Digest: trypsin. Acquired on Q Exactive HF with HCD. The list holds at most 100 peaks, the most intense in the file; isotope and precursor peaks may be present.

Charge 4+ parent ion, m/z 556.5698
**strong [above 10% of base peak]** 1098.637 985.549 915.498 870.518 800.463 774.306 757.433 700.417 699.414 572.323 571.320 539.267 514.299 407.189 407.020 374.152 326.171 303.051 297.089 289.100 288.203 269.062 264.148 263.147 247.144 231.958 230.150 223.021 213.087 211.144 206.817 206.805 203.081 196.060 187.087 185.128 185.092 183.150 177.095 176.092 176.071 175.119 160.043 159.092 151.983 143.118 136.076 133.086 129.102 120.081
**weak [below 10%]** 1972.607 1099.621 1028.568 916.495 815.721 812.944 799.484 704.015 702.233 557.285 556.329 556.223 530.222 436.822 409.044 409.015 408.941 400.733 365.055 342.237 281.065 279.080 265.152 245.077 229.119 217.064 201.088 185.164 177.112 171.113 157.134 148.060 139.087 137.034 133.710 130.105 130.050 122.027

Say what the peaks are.
136.076 immonium Y
175.119 y1
185.092 a2
213.087 b2
288.203 y2
326.171 b3
400.733 y7^2+
514.299 y4
571.320 y5
572.323 y5 isotope
699.414 y6
700.417 y6 isotope
800.463 y7
915.498 y8
916.495 y8 isotope
1028.568 y9
1099.621 y10

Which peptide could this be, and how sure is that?
DPILYRPVAVALDTKGPEIR
P(correct): 0.99

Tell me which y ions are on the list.
y1, y2, y4, y5, y6, y7, y8, y9 and y10.

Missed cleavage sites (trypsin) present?
Missed after K15; count 1.

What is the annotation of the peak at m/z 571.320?
For m/z 571.320, the assignment is y5: the last 5 residues (GPEIR), charge 1+.

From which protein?
Pyruvate kinase PKM (PKM, P14618), residues 101 to 120.